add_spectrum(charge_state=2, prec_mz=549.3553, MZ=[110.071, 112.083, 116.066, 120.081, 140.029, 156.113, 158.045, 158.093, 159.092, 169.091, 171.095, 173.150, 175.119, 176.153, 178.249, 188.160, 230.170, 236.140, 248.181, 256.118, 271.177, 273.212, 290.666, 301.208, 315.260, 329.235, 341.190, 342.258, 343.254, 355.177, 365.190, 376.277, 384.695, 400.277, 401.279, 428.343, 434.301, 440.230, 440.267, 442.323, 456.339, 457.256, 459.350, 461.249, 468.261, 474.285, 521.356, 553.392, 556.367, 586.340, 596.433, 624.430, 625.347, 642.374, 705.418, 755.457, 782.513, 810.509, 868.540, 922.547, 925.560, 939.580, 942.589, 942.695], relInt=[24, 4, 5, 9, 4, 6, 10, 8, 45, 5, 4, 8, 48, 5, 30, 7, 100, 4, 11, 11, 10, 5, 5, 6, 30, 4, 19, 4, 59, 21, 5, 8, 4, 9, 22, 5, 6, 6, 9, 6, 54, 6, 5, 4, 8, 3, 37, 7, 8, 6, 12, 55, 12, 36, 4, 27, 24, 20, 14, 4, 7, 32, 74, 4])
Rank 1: [+229.1629]-LLPAWIR 0.99
Mods: a TMT 6/10/11-plex tag on the N-terminus; Formula: C51[13C]4H89N12[15N]O10; Theoretical neutral mass: 1096.6960 Da; Precursor error: +0.1 ppm; Bond coverage: 6 of 6; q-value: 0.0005; Source protein: Focadhesin (FOCAD, Q5VW36); Taxon: Homo sapiens; Precursor neutral mass: 1096.696 Da; Order not shown by the fragments: none
Fragment assignments:
230.170 → cleaved tag
343.254 → b1
624.430 → b4
456.339 → b2
175.119 → y1
159.092 → immonium W
642.374 → y5
315.260 → a1
755.457 → y6
782.513 → a5
355.177 → PAW internal
810.509 → b5
625.347 → y5-NH3
596.433 → a4
271.177 → y2-NH3
468.261 → LPAW internal
158.093 → y1-NH3
553.392 → b3
457.256 → y3-NH3
428.343 → a2
474.285 → y3

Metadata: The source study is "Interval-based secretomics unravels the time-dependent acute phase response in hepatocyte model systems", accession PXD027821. Sample: Homo sapiens. Sample conditions: material: secretome (cell culture supernatant). Proteins were digested with trypsin. Acquired on Q Exactive.